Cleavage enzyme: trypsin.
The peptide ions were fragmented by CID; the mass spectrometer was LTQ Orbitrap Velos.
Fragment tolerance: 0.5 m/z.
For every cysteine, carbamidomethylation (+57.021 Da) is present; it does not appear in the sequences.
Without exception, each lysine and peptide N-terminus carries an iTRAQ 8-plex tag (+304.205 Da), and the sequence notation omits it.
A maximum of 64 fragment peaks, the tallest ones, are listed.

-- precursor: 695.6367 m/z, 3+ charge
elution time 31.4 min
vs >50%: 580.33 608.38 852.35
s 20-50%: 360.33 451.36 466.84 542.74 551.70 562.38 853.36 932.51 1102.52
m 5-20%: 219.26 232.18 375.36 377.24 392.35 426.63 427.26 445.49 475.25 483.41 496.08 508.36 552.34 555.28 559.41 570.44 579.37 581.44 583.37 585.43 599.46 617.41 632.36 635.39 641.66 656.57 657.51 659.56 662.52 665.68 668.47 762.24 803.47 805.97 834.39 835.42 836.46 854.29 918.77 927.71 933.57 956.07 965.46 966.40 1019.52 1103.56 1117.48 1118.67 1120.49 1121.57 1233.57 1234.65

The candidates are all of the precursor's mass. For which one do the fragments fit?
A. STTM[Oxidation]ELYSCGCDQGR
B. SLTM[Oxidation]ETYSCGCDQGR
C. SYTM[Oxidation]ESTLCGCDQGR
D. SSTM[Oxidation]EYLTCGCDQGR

C
Matched b and y ions by option: 11 for A, 10 for B, 17 for C and 11 for D.

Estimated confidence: 99%
Labelled peaks:
- 232.18: y2
- 360.33: y3
- 392.35: b1
- 426.63: y7++
- 475.25: y4
- 483.41: y8++
- 555.28: b2
- 608.38: b8-H2O++
- 617.41: b8++ or y5-H2O
- 635.39: y5
- 641.66: y11++
- 656.57: b3
- 803.47: b4
- 805.97: b11++
- 834.39: y7-H2O
- 852.35: y7
- 853.36: y7 isotope
- 927.71: b13++
- 932.51: b5
- 933.57: b5 isotope
- 956.07: b14++
- 965.46: y8
- 966.40: y8 isotope
- 1019.52: b6
- 1102.52: b7-H2O
- 1103.56: b7-H2O isotope
- 1120.49: b7
- 1121.57: b7 isotope
- 1233.57: b8
- 1234.65: b8 isotope